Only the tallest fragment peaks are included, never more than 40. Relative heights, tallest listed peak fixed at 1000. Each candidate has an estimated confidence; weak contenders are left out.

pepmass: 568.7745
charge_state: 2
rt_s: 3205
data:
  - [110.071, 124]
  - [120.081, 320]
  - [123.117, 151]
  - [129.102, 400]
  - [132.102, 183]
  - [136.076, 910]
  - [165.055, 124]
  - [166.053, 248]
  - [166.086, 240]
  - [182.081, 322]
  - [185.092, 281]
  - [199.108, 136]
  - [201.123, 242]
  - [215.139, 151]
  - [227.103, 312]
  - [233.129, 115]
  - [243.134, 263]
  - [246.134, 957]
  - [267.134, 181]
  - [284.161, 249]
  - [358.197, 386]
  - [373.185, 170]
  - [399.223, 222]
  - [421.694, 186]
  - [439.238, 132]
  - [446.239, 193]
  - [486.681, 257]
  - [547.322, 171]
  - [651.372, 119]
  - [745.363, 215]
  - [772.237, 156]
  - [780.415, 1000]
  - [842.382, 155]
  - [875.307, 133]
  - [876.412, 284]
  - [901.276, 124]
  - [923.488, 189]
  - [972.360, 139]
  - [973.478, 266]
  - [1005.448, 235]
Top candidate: YPVRNDMEL (confidence 0.95)
Modified residues: none | Chemical formula: C49H77N13O16S | Calculated mass: 1135.5332 Da | Precursor mass error: +1.1 ppm | Intensity explained: 25% | Bond coverage: 4 of 8 | Protein: Sterol 26-hydroxylase, mitochondrial (CYP27A1, Q02318) | Organism: Homo sapiens | Stretches of unproven order: P2-D6
Peak identities:
136.076  imm(Y)
876.412  b7
973.478  y8
243.134  y2-18
1005.448  b8
745.363  b6
132.102  y1
373.185  b6^2+
233.129  a2

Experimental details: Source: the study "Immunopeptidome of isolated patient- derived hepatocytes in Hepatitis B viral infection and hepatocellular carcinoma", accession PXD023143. The sample material stems from Homo sapiens. Sample conditions: extract: HLA-I bound peptides (immunoprecipitation). Keep in mind that nobody digested this sample with a protease before measuring it. Instrument: Orbitrap Fusion Lumos; fragmentation: HCD.